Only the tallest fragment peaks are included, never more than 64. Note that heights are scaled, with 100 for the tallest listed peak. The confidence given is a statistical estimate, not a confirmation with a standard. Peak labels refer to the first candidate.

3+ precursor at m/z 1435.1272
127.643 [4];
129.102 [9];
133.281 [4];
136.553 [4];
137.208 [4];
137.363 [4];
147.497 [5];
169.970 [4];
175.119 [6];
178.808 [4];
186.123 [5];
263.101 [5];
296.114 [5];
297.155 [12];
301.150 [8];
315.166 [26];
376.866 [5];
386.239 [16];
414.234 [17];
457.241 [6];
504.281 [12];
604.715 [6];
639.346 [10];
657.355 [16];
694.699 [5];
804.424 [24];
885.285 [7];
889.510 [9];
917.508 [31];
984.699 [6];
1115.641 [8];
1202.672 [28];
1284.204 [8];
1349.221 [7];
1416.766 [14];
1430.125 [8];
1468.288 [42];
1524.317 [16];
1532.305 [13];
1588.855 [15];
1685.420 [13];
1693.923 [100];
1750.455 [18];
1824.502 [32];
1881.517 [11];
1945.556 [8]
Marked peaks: y1 +R (175.119); y10 (1115.641); y11 +S (1202.672); y13 +VD (1416.766); y24++ (1284.204); y28++ (1468.288); y29++ +Q (1532.305); y30++ +L (1588.855); y32++ +PI (1693.923); y33++ +L (1750.455); y35++ +DF (1881.517); y36++ +K (1945.556); b3 +ISN (315.166); b4 +V (414.234); b6 +KD (657.355); b7 +F (804.424); b8 +L (917.508); y32-NH3++ (1685.420); b3-H2O (297.155); b6-H2O (639.346); a4 (386.239); a8 (889.510); internal DF (263.101); internal SNV (301.150); internal NVKD (457.241); internal KDFL (504.281)
Top candidate: ISNVKDFLPILQPAAESGRPLLVIAEDVDSEALTTLVVNR, 0.90
Calculated monoisotopic mass: 4302.3475 Da
Precursor mass error: +2.8 ppm
Intensity explained: 77%
Measured neutral mass: 4302.360 Da
Order not shown by the fragments: I1-N3, P9-I10, P13-E16, S17-D27, V28-D29, E31-N39

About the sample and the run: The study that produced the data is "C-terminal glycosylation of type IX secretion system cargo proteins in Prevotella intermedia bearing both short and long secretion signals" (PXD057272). organism=Prevotella intermedia ATCC 25611 = DSM 20706. Sample details: strain: ATCC 25611; medium: brain-heart infusion and tryptic soy broth with hemin, vitamin K and cysteine; time: 24 h growth. The protease used was trypsin. The peptides were measured on Orbitrap Fusion Lumos.